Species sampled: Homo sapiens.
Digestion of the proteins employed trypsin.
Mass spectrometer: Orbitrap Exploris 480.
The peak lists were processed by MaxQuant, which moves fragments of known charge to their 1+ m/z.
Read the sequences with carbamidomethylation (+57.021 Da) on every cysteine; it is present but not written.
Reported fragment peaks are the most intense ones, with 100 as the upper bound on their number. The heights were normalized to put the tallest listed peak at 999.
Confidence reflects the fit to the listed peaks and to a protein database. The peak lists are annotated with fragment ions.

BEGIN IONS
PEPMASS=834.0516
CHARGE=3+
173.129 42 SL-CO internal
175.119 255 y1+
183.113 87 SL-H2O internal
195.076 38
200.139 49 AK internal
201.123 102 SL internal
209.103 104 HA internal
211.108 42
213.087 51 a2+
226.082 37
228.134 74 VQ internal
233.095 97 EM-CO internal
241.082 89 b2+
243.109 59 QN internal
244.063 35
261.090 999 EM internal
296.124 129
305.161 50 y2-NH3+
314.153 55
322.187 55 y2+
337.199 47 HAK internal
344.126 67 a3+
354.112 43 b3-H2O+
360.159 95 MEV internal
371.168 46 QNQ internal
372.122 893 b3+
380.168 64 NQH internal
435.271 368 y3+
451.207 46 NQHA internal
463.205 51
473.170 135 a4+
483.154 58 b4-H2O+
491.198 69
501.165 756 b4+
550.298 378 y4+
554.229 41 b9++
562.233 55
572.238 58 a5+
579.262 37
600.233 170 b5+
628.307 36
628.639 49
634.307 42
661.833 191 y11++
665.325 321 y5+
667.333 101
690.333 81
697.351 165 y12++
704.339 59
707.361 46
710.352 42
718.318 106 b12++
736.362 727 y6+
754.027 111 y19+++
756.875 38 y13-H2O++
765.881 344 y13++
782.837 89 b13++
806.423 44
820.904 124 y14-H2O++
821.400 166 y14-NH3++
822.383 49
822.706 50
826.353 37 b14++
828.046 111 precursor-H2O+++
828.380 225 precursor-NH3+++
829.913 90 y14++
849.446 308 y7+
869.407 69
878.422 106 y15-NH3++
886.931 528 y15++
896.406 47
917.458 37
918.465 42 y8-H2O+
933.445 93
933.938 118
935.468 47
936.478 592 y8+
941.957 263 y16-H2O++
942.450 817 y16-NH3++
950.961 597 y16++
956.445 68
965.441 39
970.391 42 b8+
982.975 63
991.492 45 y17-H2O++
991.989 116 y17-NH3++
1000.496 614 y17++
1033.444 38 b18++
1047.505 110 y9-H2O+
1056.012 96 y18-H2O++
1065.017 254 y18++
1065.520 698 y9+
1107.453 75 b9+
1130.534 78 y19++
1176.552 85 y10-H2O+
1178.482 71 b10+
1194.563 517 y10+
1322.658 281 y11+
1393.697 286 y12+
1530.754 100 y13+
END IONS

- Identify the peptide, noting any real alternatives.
  (pyro)-QEMEVQNQHAKEESLADDLFR
Match confidence: 99%